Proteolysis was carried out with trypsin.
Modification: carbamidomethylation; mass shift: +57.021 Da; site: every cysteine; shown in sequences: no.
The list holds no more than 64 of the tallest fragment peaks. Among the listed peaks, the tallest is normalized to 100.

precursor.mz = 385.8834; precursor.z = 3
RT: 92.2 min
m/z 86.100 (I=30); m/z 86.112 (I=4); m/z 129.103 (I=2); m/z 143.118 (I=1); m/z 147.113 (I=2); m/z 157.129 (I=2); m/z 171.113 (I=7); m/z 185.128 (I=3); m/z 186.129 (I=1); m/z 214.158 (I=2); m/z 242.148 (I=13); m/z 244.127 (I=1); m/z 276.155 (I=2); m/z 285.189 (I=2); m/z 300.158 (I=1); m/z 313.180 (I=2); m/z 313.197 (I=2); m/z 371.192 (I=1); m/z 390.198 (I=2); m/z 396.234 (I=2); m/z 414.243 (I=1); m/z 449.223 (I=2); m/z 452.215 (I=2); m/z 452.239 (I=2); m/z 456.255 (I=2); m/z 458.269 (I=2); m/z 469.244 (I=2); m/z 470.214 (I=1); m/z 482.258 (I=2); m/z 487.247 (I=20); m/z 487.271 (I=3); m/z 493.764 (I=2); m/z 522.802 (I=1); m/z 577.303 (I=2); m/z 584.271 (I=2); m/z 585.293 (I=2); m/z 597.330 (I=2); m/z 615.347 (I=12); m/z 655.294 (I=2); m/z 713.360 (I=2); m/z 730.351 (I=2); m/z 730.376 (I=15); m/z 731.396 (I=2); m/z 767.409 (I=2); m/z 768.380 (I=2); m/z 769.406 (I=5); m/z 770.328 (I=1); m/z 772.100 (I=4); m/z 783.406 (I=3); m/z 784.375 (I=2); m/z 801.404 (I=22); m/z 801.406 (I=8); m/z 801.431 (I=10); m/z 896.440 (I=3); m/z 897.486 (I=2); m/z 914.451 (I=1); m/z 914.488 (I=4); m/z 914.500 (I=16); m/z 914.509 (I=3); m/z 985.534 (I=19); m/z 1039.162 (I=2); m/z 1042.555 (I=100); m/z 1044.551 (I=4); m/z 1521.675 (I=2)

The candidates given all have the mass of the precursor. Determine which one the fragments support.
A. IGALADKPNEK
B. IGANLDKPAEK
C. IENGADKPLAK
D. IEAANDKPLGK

Answer: A, IGALADKPNEK.

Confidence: 0.99
Assignments:
| m/z | ion |
|---|---|
| 147.113 | y1+ |
| 276.155 | y2+ |
| 390.198 | y3+ |
| 487.247 | y4+ |
| 244.127 | y4++ |
| 615.347 | y5+ |
| 730.376 | y6+ |
| 801.406 | y7+ |
| 914.500 | y8+ |
| 985.534 | y9+ |
| 1042.555 | y10+ |
| 171.113 | b2+ |
| 242.148 | b3+ |
| 129.103 | y1-H2O+ |
| 469.244 | y4-H2O+ |
| 597.330 | y5-H2O+ |
| 713.360 | y6-NH3+ |
| 783.406 | y7-H2O+ |
| 784.375 | y7-NH3+ |
| 143.118 | a2+ |
| 214.158 | a3+ |
| 185.128 | internal AL |
| 300.158 | internal LAD |
| 371.192 | internal ALAD |